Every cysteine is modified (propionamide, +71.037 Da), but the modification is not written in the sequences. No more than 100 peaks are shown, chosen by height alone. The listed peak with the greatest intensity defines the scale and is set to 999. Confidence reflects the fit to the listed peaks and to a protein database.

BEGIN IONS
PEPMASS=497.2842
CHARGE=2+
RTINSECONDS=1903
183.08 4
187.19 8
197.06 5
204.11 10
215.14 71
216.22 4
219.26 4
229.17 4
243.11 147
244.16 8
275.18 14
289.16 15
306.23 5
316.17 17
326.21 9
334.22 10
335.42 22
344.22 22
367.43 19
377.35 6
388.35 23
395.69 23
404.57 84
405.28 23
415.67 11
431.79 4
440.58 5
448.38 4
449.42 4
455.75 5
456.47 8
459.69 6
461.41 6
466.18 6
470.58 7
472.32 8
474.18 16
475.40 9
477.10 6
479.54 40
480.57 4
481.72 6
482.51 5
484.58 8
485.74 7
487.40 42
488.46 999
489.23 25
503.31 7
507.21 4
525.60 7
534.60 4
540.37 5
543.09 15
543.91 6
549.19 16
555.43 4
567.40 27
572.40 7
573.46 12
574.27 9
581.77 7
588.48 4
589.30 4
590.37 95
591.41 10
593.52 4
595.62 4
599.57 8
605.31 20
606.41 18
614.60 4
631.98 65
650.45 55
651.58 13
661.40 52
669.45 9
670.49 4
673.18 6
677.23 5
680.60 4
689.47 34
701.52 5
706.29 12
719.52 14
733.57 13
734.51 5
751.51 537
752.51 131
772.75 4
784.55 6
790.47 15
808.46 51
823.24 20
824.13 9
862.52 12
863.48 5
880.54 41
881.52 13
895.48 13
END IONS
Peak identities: 388.35: y4 | 487.40: y5 +V | 650.45: y6 +Y | 751.51: y7 +T | 880.54: y8 +E | 243.11: b2 +IE | 344.22: b3 +T | 215.14: a2 | 488.46: precursor-H2O^2+ | 651.58: y6 iso1 | 752.51: y7 iso1 | 881.52: y8 iso1
Peptide call: IETYVIAGK
Chance of being right: 0.99
Could also be: none in contention
Modifications: none
Monoisotopic mass: 992.5542 Da
Mass error: -0.4 ppm
Intensity explained: 64%
Bond coverage: 5 of 8
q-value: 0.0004
Observed mass: 992.554 Da

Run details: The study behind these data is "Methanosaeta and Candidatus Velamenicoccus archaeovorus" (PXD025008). Digestion protease: trypsin. Setup: LTQ Orbitrap Velos, CID. Expect fragment mass errors of up to 0.5 m/z.